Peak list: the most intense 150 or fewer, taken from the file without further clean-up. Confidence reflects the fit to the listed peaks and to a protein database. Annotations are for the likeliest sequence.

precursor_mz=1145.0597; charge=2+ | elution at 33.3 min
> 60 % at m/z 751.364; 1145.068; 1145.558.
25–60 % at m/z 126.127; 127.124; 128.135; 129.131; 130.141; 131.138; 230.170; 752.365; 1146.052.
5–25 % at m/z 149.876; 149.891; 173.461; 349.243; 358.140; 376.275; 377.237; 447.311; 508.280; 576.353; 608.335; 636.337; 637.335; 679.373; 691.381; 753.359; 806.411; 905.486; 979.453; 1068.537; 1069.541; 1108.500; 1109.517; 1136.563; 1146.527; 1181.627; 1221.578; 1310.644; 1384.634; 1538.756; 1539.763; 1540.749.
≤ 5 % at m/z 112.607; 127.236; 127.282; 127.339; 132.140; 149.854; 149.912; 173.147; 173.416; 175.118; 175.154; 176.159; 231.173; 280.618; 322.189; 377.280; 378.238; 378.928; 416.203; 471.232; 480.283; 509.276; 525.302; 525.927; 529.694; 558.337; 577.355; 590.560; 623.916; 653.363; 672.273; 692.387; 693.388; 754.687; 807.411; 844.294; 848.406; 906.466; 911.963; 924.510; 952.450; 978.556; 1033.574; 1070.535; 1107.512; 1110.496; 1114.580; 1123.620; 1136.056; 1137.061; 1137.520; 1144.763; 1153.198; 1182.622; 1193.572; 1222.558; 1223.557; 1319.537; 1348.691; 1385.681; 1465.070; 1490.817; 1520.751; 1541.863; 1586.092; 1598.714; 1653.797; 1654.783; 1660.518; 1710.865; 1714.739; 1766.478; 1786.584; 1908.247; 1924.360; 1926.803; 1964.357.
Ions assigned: y1 376.28; y2 447.31; y3 576.35; y4 691.38; y5 806.41; y6 905.49; y7 1068.54; y8 1181.63; y9 1310.64; y11 1538.76; y12 1653.80; b1 377.24; b2 508.28; b3 636.34; b4 751.36; b5 848.41; b6 979.45; b7 1108.50; b8 1221.58; b9 1384.63; b11 1598.71; y3-H2O 558.34; y11-H2O 1520.75; a1 349.24; a2 480.28; a3 608.34; p-H2O^2+ 1136.06; p-NH3^2+ 1136.56; PME internal 358.14; intact tag 230.17; tag reporter 126.13; tag reporter 127.12; tag reporter 128.14; tag reporter 129.13; tag reporter 130.14; tag reporter 131.14; tag reporter iso1 132.14; intact tag iso1 231.17; y1 iso1 377.28; b1 iso1 378.24; y3 iso1 577.36; b3 iso1 637.34; y4 iso1 692.39; y4 iso2 693.39; b4 iso1 752.37; y5 iso1 807.41; y7 iso1 1069.54; y7 iso2 1070.54; p-NH3^2+ iso1 1137.06; y8 iso1 1182.62; y11 iso1 1539.76
Ranked matches:
1. [TMT6plex]-FMQDPMEIYVDDEAK[TMT6plex] (0.99)
PTMs: a TMT 6/10/11-plex tag on the N-terminus and a TMT 6/10/11-plex tag on K15
Chemical formula: C96[13C]8H159N19[15N]2O32S2
Monoisotopic mass: 2288.1111 Da
Precursor error: -2.7 ppm
Share of listed intensity explained: 65%
Bonds covered: 14 of 14
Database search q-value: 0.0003
Residues whose order the peaks leave open: none

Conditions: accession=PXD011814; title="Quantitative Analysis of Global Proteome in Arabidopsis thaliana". Sample species: Arabidopsis thaliana. Quantitative proteomics of Arabidopsis thaliana seedlings comparing the gr1 mutant with wild type. Samples were TMT 6-plex labelled, pooled and fractionated by high pH reverse-phase HPLC, so each run is one fraction of the mixed sample. The sample: material: seedling. Digestion of the proteins employed trypsin. The measurements used Q Exactive as the mass spectrometer and HCD for fragmentation.